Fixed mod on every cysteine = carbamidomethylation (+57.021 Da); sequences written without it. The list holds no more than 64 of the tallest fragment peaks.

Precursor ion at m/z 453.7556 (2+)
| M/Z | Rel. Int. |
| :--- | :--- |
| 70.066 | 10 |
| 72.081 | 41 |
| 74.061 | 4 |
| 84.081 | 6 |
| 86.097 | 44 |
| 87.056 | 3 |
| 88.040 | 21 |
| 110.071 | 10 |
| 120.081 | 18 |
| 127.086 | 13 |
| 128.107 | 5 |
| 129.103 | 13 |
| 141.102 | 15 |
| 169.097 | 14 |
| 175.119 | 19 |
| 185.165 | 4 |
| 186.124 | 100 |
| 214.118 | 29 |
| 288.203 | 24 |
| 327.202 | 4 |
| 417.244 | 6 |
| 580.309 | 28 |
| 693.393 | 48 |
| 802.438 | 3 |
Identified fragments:
175.119,y1
288.203,y2
417.244,y3
580.309,y4
693.393,y5
214.118,b2
327.202,b3
87.056,a1
186.124,a2
72.081,imm. V
86.097,imm. L/I
Candidates:
* NVLYEIR	0.99
Mods: none
Chemical formula: C41H67N11O12
Calculated monoisotopic mass: 905.4971 Da
Precursor mass error: -0.5 ppm
Bonds covered: 5 of 6
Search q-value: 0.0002

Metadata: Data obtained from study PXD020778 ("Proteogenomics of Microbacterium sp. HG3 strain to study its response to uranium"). Derived from Microbacterium sp. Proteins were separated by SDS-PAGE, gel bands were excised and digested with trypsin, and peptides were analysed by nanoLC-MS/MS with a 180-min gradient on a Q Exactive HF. Sample details: strain: HG3. Enzymatic digestion was performed using trypsin. Spectra from Q Exactive HF.